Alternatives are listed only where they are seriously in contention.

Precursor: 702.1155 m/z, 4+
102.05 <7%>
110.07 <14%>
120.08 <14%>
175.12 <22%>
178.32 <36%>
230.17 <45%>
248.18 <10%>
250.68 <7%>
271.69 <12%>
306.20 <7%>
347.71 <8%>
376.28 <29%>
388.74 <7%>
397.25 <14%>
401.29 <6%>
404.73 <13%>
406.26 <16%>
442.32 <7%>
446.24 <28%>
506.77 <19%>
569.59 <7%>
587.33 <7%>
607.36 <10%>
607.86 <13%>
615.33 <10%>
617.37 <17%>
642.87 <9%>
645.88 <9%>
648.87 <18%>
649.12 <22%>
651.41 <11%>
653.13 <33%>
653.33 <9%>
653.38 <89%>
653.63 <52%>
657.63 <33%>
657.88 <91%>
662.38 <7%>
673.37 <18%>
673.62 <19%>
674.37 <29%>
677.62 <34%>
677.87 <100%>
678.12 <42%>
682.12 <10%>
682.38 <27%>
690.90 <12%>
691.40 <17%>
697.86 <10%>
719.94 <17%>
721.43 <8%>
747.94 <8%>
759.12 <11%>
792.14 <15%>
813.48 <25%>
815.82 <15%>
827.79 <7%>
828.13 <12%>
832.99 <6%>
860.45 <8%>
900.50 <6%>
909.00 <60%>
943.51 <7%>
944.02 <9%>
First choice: [TMT6plex]-RRS[Phospho]LS[Phospho]PTYIELMRPVSELIR (high)
Modifications: a TMT 6/10/11-plex tag on the N-terminus, phosphorylation on S3 and phosphorylation on S5; Molecular formula: C114[13C]4H204N33[15N]O38P2S
Explained peaks: y1 = 175.12, y3 = 401.29, y5 = 617.37, y7 = 813.48, y10²⁺ = 607.36, y15²⁺ = 909.00, b2²⁺ = 271.69, y15-NH3²⁺ = 900.50, y16-H3PO4²⁺ = 943.51, b3-H3PO4²⁺ = 306.20, b5-H3PO4²⁺ = 446.24, precursor-H3PO4⁴⁺ = 677.62, precursor-NH3⁴⁺ = 697.86, imm E = 102.05, whole tag = 230.17, y10²⁺ 13C = 607.86, precursor-H3PO4⁴⁺ 13C = 677.87, precursor-H3PO4⁴⁺ 13C2 = 678.12, y16-H3PO4²⁺ 13C = 944.02

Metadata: Derived from Mus musculus. Proteolysis: trypsin. Tandem mass spectra were obtained on Orbitrap Fusion Lumos.